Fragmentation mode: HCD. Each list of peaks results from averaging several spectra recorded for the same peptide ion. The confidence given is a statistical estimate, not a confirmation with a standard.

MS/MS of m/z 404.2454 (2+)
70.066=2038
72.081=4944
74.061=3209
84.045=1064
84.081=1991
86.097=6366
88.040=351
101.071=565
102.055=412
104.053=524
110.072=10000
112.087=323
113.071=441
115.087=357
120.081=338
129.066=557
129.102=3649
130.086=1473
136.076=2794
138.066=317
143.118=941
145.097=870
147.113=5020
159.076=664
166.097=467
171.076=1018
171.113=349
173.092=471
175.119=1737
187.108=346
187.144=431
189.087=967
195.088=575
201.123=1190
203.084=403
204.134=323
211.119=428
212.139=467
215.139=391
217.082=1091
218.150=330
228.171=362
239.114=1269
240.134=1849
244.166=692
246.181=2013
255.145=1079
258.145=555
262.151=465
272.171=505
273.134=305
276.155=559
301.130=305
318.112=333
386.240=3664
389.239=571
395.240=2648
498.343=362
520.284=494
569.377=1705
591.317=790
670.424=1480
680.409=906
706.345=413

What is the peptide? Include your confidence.
HTAIIPR
Reliability: near certain

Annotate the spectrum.
70.066 immonium P | 74.061 immonium T | 86.097 immonium L/I | 110.072 immonium H | 112.087 immonium R-NH3 | 175.119 y1 | 211.119 a2 | 239.114 b2 | 255.145 y2-NH3 | 272.171 y2 | 395.240 p-H2O^2+ | 498.343 y4 | 569.377 y5 | 670.424 y6

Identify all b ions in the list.
b2.

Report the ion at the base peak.
m/z 110.072 represents immonium H, namely the immonium ion of histidine.

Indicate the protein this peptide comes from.
Uncharacterized protein YjiN (yjiN, P39385), residues 73 to 79.

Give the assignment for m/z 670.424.
m/z: 670.424 | Ion: y6 | Description: the last 6 residues (TAIIPR), charge 1+